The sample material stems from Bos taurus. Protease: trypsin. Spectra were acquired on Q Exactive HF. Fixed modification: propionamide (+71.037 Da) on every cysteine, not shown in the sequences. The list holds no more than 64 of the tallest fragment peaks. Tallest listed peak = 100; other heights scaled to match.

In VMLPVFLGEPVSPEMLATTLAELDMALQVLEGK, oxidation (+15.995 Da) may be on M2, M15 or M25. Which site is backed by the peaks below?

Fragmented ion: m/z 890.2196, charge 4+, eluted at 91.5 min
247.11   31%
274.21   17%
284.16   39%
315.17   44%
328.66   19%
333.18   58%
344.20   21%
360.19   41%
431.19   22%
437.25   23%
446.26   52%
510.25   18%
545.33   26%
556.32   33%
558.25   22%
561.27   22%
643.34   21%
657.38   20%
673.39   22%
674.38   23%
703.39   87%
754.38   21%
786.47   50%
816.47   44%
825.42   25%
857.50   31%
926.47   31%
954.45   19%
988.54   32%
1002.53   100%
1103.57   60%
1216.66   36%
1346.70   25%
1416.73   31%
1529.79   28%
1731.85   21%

The location is M2: VM[Oxidation]LPVFLGEPVSPEMLATTLAELDMALQVLEGK. The modification must be on M2, not on M15, to fit b6 at 703.39, b7 at 816.47 and b9 at 1002.53. What is seen for b6 at 703.39, b9 at 1002.53 and y10 at 1103.57 fits M2 and does not fit M25.

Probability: 0.99
Ion assignments: y3 at 333.18, y4 at 446.26, y5 at 545.33, y6 at 673.39, y7 at 786.47, y8 at 857.50, y9 at 988.54, y10 at 1103.57, y11 at 1216.66, y13 at 1416.73, b2 at 247.11, b3 at 360.19, b5 at 556.32, b6 at 703.39, b7 at 816.47, b9 at 1002.53, y3-18 at 315.17, int PVS at 284.16, int PVF at 344.20, int LDMA at 431.19, int PVFLGE at 643.34